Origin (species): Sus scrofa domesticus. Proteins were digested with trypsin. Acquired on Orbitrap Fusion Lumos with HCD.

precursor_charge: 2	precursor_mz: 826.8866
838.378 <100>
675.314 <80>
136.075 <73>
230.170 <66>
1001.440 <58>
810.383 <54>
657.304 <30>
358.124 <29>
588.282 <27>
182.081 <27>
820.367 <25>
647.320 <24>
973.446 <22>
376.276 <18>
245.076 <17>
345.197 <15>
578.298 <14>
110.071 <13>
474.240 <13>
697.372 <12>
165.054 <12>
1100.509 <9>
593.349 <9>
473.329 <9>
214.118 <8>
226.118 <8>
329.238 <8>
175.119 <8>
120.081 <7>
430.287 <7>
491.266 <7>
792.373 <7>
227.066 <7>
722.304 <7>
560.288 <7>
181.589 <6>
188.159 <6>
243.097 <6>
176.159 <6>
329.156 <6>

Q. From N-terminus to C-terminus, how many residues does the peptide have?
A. 13 amino acid residues.

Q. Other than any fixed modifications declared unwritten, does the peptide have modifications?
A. Yes; a TMT 6/10/11-plex tag on the N-terminus.

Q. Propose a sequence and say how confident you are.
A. [TMT6plex]-DENSYYVSGVGAY
Reliability: secure, 99%

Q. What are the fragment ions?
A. [(136.075, "immonium Y"), (182.081, "y1"), (214.118, "GVG internal"), (230.170, "tag ion"), (345.197, "b1"), (474.240, "b2"), (560.288, "a3"), (588.282, "b3"), (647.320, "a4"), (657.304, "b4-H2O"), (675.314, "b4"), (810.383, "a5"), (820.367, "b5-H2O"), (838.378, "b5"), (973.446, "a6"), (1001.440, "b6"), (1100.509, "b7")]

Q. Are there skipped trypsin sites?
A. No site was missed.

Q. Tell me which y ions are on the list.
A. y1.

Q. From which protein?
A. Lysosome-associated membrane glycoprotein 3 (LAMP3, A0ABB5UNQ0), residues 311 to 323 (other genes whose proteins hold it: 23).

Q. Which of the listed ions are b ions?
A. b1, b2, b3, b4, b5, b6 and b7.